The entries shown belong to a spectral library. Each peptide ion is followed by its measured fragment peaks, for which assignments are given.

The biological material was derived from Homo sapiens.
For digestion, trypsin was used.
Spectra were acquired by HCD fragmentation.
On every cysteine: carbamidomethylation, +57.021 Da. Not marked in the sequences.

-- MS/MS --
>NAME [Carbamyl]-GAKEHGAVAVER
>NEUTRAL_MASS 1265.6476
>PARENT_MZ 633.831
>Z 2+
101.07: 3.83
104.22: 2.34
110.07: 11.76 "imm. H"
127.88: 2.53
129.10: 100.00
158.96: 6.52
172.07: 2.59 "b2"
175.12: 27.00 "y1"
187.08: 2.74
195.11: 3.67
200.14: 5.91 "internal AK"
209.67: 2.76
213.06: 2.75
213.12: 3.33
239.15: 3.79
240.13: 5.02
299.17: 2.89 "internal GAVA"
304.16: 3.50 "y2"
386.20: 15.47 "y3-NH3"
394.17: 6.22
412.18: 5.55 "b4-NH3"
418.13: 3.03
419.73: 20.32 "y8^2"
429.21: 4.59 "b4"
435.98: 2.71
474.26: 4.99 "y4"
484.75: 3.10
538.28: 3.44
548.30: 5.74 "y10^2"
573.33: 6.30 "y5"
583.82: 4.50 "y11^2"
594.80: 3.62
603.82: 4.18
612.32: 18.07
625.31: 10.56 "precursor-NH3^2"
625.82: 6.19
644.37: 10.91 "y6"
664.34: 3.97
701.39: 55.52 "y7"
774.31: 3.14
838.45: 54.79 "y8"
904.45: 3.05
949.48: 3.87 "y9-H2O"
950.48: 3.88 "y9-NH3"
967.48: 17.49
Confidence in the match: high, 99%